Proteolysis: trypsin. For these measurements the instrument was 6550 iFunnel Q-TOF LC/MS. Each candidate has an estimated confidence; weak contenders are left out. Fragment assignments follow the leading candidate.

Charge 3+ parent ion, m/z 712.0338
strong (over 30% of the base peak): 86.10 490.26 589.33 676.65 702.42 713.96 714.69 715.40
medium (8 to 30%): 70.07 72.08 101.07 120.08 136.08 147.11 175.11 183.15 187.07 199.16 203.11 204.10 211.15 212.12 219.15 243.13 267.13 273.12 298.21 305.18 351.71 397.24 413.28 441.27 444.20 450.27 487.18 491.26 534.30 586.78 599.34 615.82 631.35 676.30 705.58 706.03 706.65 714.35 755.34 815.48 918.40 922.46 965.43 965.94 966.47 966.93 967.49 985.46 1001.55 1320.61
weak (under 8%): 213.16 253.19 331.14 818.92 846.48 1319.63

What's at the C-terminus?
Lysine [K].

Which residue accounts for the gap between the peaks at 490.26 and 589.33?
That is a gap of 99.07, so it matches valine (V) (residue mass 99.07).

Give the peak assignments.
70.07 is imm. P | 72.08 is imm. V | 86.10 is imm. L/I | 101.07 is imm. Q | 136.08 is imm. Y | 147.11 is y1 | 175.11 is a2 | 203.11 is b2 | 273.12 is int. GQS | 305.18 is y3 | 351.71 is y7++ | 397.24 is int. PSIV | 490.26 is y5 | 589.33 is y6 | 599.34 is b6 | 615.82 is y12++ | 631.35 is int. PSIVAY | 702.42 is y7 | 706.03 is p-H2O+++ | 1001.55 is y10 | 1319.63 is b13

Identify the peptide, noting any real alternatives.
{"TTPSIVAYANDGEILVGQSAK": "firm"}

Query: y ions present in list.
y1, y3, y5, y6, y7, y10 and y12.

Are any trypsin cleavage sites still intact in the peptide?
There are none.

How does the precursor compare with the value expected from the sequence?
The computed m/z is 712.0391; the error is therefore -7.4 ppm.